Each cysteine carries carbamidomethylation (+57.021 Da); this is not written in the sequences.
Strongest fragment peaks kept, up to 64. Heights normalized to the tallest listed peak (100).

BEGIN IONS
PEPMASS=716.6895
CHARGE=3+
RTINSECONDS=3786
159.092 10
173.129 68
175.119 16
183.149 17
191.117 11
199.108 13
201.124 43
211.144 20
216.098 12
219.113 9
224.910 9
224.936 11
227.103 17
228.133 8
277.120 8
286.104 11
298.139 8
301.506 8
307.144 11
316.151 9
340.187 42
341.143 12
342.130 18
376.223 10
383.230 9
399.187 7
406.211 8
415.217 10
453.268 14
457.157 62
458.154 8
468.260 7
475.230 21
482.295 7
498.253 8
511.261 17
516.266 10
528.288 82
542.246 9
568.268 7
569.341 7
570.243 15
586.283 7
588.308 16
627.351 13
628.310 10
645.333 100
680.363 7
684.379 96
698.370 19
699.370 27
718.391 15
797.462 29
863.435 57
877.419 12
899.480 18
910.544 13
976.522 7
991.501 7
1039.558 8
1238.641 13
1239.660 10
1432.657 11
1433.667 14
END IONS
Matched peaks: 173.129 is a2, 201.124 is b2, 298.139 is internal VDT-H2O, 316.151 is internal VDT, 340.187 is internal LPE, 342.130 is internal PED, 415.217 is b4, 457.157 is internal PEDD, 475.230 is y4, 498.253 is b5-H2O, 516.266 is b5, 570.243 is internal PEDDL, 588.308 is y5, 628.310 is y6-NH3, 645.333 is y6, 698.370 is b7-H2O, 863.435 is y8, 976.522 is y9
ID: SLVDTSLPEDDLFAGIRDNA (prob. 0.90)
Monoisotopic mass: 2147.0382 Da | Mass error: +3.9 ppm | Share of listed intensity explained: 43% | Bonds covered: 8 of 19 | Protein's organism: Streptomyces peucetius | Precursor neutral mass: 2147.047 Da | Order not fixed by the main ion series: S1-L2, V3-D4, S6-D11, F13-A14, R17-A20

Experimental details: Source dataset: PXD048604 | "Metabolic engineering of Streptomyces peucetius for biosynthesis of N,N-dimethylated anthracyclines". The sample material stems from Streptomyces peucetius subsp. caesius. Protease: trypsin. The peptide ions were fragmented by HCD; the mass spectrometer was Q Exactive HF.